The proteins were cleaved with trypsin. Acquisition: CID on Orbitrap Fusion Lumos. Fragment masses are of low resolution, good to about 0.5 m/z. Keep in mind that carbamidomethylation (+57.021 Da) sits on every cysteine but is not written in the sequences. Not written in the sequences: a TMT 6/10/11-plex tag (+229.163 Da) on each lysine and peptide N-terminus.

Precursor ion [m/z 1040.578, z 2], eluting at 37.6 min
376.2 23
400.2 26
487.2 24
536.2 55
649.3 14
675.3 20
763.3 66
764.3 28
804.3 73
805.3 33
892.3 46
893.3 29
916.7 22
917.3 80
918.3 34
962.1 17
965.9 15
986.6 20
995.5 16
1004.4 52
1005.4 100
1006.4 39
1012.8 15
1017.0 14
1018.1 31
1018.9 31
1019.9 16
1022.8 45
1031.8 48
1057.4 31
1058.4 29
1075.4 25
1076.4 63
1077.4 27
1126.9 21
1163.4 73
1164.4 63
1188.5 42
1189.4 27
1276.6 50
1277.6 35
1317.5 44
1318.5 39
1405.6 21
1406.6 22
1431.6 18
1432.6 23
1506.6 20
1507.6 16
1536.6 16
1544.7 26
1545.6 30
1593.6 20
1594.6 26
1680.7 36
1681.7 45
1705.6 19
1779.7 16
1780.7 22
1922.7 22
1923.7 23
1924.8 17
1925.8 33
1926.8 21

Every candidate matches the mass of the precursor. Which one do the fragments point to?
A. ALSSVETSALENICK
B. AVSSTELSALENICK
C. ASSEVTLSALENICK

B: AVSSTELSALENICK. The matched b and y ions number 16 for A, 25 for B and 18 for C.

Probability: 99%
Assignments: y6 = 1005.4 | b7 = 917.3 | y8 = 1163.4 | b6 = 804.3 | y4 = 763.3 | y8 13C = 1164.4 | y7 = 1076.4 | y2 = 536.2 | b8 = 1004.4 | y9 = 1276.6 | precursor-H2O++ = 1031.8 | y5 = 892.3 | y13 13C = 1681.7 | b11 = 1317.5 | b10 = 1188.5 | y6 13C = 1006.4 | b11 13C = 1318.5 | y13 = 1680.7 | y9 13C = 1277.6 | b7 13C = 918.3 | b6 13C = 805.3 | b9-H2O = 1057.4 | b13 13C = 1545.6 | y5 13C = 893.3 | y4 13C = 764.3 | y7 13C = 1077.4 | b10 13C = 1189.4 | b2 = 400.2 | b13 = 1544.7 | b9 = 1075.4 | b3 = 487.2 | y1 = 376.2 | y10 13C = 1406.6 | y10 = 1405.6 | y11 = 1506.6 | b5 = 675.3 | y12 = 1593.6 | b12 = 1431.6 | y11 13C = 1507.6 | y14 = 1779.7 | y3 = 649.3